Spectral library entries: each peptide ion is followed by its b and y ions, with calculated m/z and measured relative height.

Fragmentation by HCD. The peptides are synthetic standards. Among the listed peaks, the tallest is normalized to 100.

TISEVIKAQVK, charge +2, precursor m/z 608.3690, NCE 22
147.113 15 y1+
215.139 32 b2+
246.181 6 y2+
302.171 5 b3+
374.240 3 y3+
431.214 9 b4+
445.277 17 y4+
457.787 5 y8++
501.303 100 y9++
530.282 11 b5+
557.845 6 y10++
573.372 17 y5+
643.366 8 b6+
686.456 29 y6+
785.524 13 y7+
914.567 7 y8+
970.557 5 b9+
1001.599 64 y9+
1069.625 11 b10+

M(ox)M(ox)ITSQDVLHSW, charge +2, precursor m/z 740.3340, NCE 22
205.097 6 y1+
292.129 11 y2+
295.078 69 b2+
408.162 51 b3+
429.188 31 y3+
509.210 26 b4+
542.272 18 y4+
593.299 2 y10++
594.773 39 b10++
596.242 4 b5+
638.289 51 b11++
641.341 14 y5+
666.816 4 y11++
724.300 7 b6+
756.367 18 y6+
839.327 10 b7+
884.426 15 y7+
938.396 9 b8+
971.458 45 y8+
1051.480 13 b9+
1072.506 100 y9+
1185.590 58 y10+
1188.539 5 b10+
1275.571 2 b11+
1332.625 4 y11+

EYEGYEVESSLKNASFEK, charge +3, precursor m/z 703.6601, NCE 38
147.113 52 y1+
276.155 31 y2+
293.113 100 b2+
423.224 25 y3+
479.177 16 b4+
510.256 35 y4+
512.277 15 y9++
555.793 22 y10++
581.293 34 y5+
620.314 29 y11++
669.849 26 y12++
695.336 81 y6+
734.370 7 y13++
823.431 64 y7+
844.412 6 y15++
936.515 26 y8+
1023.547 33 y9+
1110.579 61 y10+
1239.622 54 y11+
1338.690 22 y12+
1467.733 6 y13+

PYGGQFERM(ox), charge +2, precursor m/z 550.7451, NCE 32
166.053 8 y1+
261.123 27 b2+
318.145 10 b3+
322.154 4 y2+
375.166 2 b4+
451.197 6 y3+
502.219 2 y8++
503.225 2 b5+
598.265 14 y4+
650.293 1 b6+
726.324 5 y5+
783.345 12 y6+
840.367 100 y7+
1003.430 52 y8+

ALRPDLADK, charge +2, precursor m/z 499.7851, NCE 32
147.113 76 y1+
185.128 9 b2+
262.140 67 y2+
277.158 2 b5++
333.177 17 y3+
333.700 4 b6++
341.230 29 b3+
369.219 5 b7++
407.725 2 y7++
426.732 2 b8++
446.261 30 y4+
464.267 3 y8++
553.309 100 b5+
658.341 17 y6+
666.393 51 b6+
737.430 54 b7+
814.442 3 y7+
852.457 85 b8+

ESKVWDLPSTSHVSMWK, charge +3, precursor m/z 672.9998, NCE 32
147.113 40 y1+
333.192 32 y2+
345.177 9 b3+
394.200 16 y6++
437.716 5 y7++
444.245 35 b4+
464.233 6 y3+
488.239 5 y8++
531.755 8 y9++
551.265 36 y4+
580.282 100 y10++
630.325 17 b5+
636.824 32 y11++
650.333 19 y5+
694.337 9 y12++
745.352 21 b6+
787.392 49 y6+
858.436 17 b7+
874.424 20 y7+
975.472 8 y8+
1062.504 35 y9+
1159.556 81 y10+

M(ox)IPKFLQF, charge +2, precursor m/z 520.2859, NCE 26
166.086 34 y1+
261.127 32 b2+
294.145 4 y2+
373.717 1 b6++
390.226 5 y6++
437.746 6 b7++
633.343 2 b5+
682.392 1 y5+
746.427 9 b6+
779.445 100 y6+
874.486 20 b7+
892.529 2 y7+

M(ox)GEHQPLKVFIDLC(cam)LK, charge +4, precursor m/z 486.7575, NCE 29
147.113 19 y1+
205.064 2 b2+
236.086 3 b4++
260.197 13 y2+
267.159 5 y4++
300.116 10 b5++
324.673 4 y5++
334.107 3 b3+
381.215 3 y6++
395.202 2 b10+++
420.228 36 y3+
449.269 12 y11+++
454.749 1 y7++
471.166 14 b4+
491.955 2 y12+++
518.766 7 b9++
533.312 43 y4+
537.641 3 y13+++
568.331 13 y9++
592.300 11 b10++
599.224 5 b5+
599.662 18 y15+++
624.873 4 y10++
648.339 100 y5+
673.399 56 y11++
706.356 7 b12++
737.429 2 y12++
761.423 24 y6+
809.361 4 b7+
908.491 17 y7+
1007.559 10 y8+
1135.654 4 y9+

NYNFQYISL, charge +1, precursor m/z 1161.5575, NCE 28
219.134 9 y2+
278.114 100 b2+
332.218 3 y3+
392.156 69 b3+
495.281 4 y4+
539.225 90 b4+
623.340 9 y5+
667.283 57 b5+
830.347 92 b6+
943.431 30 b7+
1030.463 6 b8+

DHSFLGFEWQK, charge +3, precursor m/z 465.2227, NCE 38
147.113 51 y1+
253.093 100 b2+
275.171 20 y2+
340.125 55 b3+
461.251 25 y3+
487.194 26 b4+
590.293 29 y4+
600.278 8 b5+
657.299 27 b6+
737.362 8 y5+
794.383 11 y6+